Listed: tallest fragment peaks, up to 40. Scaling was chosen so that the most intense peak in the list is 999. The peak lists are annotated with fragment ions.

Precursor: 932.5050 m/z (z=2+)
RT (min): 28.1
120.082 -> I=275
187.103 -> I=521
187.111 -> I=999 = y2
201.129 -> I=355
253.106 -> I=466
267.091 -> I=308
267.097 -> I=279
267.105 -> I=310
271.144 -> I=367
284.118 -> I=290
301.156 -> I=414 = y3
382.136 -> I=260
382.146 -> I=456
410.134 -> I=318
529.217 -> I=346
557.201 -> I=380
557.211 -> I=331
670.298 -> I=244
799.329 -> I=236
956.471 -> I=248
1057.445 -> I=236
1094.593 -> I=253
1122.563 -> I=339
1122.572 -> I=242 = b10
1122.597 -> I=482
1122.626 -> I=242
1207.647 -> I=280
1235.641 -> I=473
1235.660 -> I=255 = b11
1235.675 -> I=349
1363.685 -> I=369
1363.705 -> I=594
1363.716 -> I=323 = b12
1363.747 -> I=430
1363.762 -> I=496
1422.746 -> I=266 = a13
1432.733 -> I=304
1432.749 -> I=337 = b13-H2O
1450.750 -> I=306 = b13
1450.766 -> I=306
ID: ISIYSSERSVLQSINPA, probability 0.90
Theoretical neutral mass: 1862.9738 Da
Mass error: +11.6 ppm
Share of listed intensity explained: 22%
Bond coverage: 6 of 16
Protein match: Semaphorin-7A (SEMA7A, O75326)
Location: 519-535
Protein's organism: Homo sapiens
Observed mass: 1862.995 Da

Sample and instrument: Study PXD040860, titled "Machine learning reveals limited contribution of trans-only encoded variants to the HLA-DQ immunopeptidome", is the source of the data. Species: Homo sapiens. The sample: run type: fraction series; strain: IHW09090; material: HLA-homozygous B lymphoblastoid cells; medium: RPMI with 15% fetal bovine serum and sodium pyruvate; extract: HLA-DQ-bound peptides (SPVL3 antibody affinity eluate); fraction: RP-HPLC fraction 24. Digestion protocol: none (no protease). Note that the instrument was TripleTOF 5600.